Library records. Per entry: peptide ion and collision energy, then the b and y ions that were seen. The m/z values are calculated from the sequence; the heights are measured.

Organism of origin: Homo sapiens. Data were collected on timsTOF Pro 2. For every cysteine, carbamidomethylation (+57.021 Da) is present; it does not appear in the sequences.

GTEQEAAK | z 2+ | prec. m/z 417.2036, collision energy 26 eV
418.230 544 y4
546.288 613 y5
675.331 999 y6
687.294 448 b7
776.378 424 y7

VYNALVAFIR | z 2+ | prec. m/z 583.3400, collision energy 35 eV
263.139 644 b2
288.203 414 y2
377.182 439 b3
448.219 682 b4
506.309 762 y4
605.377 999 y5
718.461 390 y6
789.498 738 y7
903.541 418 y8
1066.604 268 y9

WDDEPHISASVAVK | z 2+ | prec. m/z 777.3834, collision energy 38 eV
317.218 999 y3
416.287 466 y4
417.140 470 b3
503.319 723 y5
546.183 511 b4
574.356 497 y6
643.236 488 b5
661.388 768 y7
774.472 312 y8
780.295 280 b6
893.379 497 b7
911.531 660 y9
980.411 515 b8
1008.584 678 y10
1137.626 122 y11
1138.480 592 b10
1237.548 339 b11
1252.653 163 y12
1308.585 506 b12
1407.654 384 b13

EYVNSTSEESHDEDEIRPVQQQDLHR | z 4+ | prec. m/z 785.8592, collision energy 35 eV
293.113 638 b2
392.182 611 b3
398.707 729 y6^2+
425.262 131 y3
506.225 939 b4
540.289 488 y4
593.257 353 b5
668.347 622 y5
695.389 999 y11^2+
754.295 345 b13^2+
759.910 511 y12^2+
781.336 919 b7
796.406 55 y6
910.379 377 b8
939.459 555 y15^2+
1007.988 650 y16^2+
1051.504 491 y17^2+
1180.547 654 y19^2+
1224.063 468 y20^2+
1318.103 595 y22^2+

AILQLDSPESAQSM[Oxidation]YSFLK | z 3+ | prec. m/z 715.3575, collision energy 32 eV
426.271 999 b4
494.297 492 y4
510.247 948 y8^2+
539.355 339 b5
545.766 613 y9^2+
657.361 562 y5
702.329 906 y12^2+
741.414 441 b7
745.845 706 y13^2+
804.396 534 y6
891.428 576 y7
967.509 256 b9
1019.487 516 y8
1054.542 260 b10

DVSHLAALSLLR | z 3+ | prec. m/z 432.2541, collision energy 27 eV
439.194 424 b4
488.319 999 y4
497.314 678 y9^2+
601.403 551 y5
623.315 511 b6
694.352 555 b7
743.477 329 y7

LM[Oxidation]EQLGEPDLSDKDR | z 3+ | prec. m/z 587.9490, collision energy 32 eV
261.127 393 b2
310.654 417 y5^2+
367.196 330 y6^2+
390.169 413 b3
418.241 665 y3
424.709 431 y7^2+
473.235 999 y8^2+
518.228 350 b4
533.268 494 y4
537.757 385 y9^2+
566.267 551 y10^2+
620.300 649 y5
622.810 749 y11^2+
631.312 157 b5
686.839 269 y12^2+
688.333 232 b6
733.384 877 y6
751.360 610 y13^2+
817.376 344 b7
824.878 372 y14^2+
848.411 285 y7
945.464 551 y8
1074.506 332 y9
1131.528 340 y10
1244.612 43 y11

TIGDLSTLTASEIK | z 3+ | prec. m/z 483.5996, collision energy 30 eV
215.139 388 b2
260.197 647 y2
476.271 999 y4
547.309 672 y5
648.356 341 y6
688.351 758 b7
761.440 262 y7
862.488 194 y8